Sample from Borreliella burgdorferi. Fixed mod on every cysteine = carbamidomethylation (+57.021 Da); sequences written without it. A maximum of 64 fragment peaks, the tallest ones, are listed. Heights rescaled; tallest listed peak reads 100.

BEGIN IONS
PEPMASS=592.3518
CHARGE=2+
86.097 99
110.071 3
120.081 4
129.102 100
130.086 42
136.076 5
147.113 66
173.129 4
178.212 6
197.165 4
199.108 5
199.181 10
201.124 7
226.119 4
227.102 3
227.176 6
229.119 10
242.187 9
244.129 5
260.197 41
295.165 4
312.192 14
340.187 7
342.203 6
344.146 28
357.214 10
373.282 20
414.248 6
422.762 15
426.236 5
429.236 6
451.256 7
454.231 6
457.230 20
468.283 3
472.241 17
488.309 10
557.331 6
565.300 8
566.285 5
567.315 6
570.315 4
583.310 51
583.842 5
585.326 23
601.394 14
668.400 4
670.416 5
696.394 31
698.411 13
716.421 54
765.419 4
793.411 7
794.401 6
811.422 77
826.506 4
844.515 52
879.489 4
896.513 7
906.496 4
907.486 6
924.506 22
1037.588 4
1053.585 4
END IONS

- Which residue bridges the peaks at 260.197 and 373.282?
  The gap is 113.085, which matches leucine or isoleucine (L/I), residue mass 113.084.

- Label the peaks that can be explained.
  m/z 147.11: y1
m/z 260.20: y2
m/z 373.28: y3
m/z 488.31: y4
m/z 601.39: y5
m/z 583.31: b6
m/z 696.39: b7
m/z 811.42: b8
m/z 924.51: b9
m/z 1037.59: b10
m/z 129.10: y1-H2O
m/z 130.09: y1-NH3
m/z 242.19: y2-H2O
m/z 565.30: b6-H2O
m/z 566.29: b6-NH3
m/z 793.41: b8-H2O
m/z 794.40: b8-NH3
m/z 906.50: b9-H2O
m/z 907.49: b9-NH3
m/z 668.40: a7
m/z 896.51: a9
m/z 583.84: prec-NH3²⁺
m/z 199.18: int LI-CO
m/z 201.12: int IN(+0.98)-CO
m/z 227.18: int LI
m/z 229.12: int IN(+0.98)
m/z 342.20: int LIN(+0.98)
m/z 86.10: immonium L/I

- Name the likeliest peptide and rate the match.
  (+42.01)-LGN(+0.98)AALIN(+0.98)IIK (99%)